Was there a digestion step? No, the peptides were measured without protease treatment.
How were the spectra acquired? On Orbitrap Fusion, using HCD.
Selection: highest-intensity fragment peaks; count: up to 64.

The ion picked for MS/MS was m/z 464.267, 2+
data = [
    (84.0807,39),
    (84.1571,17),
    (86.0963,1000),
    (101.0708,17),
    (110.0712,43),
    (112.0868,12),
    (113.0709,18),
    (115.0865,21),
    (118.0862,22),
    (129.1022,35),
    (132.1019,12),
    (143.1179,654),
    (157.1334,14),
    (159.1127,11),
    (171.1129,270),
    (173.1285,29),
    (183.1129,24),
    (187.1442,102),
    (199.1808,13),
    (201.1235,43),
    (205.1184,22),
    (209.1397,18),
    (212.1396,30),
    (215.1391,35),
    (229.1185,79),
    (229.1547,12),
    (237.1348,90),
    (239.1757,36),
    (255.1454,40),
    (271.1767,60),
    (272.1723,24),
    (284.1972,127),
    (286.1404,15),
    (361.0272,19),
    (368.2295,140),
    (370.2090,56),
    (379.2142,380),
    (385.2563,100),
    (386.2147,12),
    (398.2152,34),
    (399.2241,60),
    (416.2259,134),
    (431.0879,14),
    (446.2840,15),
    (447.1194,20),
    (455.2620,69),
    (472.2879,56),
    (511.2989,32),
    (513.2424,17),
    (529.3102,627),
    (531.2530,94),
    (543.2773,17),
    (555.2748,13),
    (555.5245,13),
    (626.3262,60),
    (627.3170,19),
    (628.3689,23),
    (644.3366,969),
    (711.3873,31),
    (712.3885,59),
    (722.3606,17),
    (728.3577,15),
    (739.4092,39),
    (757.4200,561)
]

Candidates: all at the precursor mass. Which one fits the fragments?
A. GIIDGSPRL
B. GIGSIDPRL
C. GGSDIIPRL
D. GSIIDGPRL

GIIDGSPRL, candidate A. The counts of b and y ions that match are 11 for A, 6 for B, 3 for C and 3 for D.

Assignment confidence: firm
Ions assigned:
86.0963 imm(L/I)
112.0868 imm(R-NH3)
132.1019 y1
143.1179 a2
171.1129 b2
201.1235 internal ID-CO
229.1185 internal ID
271.1767 y2-NH3
284.1972 b3
286.1404 internal IDG
368.2295 y3-NH3
370.2090 y7-H2O^2+
379.2142 y7^2+
385.2563 y3
398.2152 internal GSPR
399.2241 b4
455.2620 precursor-H2O^2+
472.2879 y4
511.2989 y5-H2O
529.3102 y5
543.2773 b6
626.3262 y6-H2O
644.3366 y6
739.4092 y7-H2O
757.4200 y7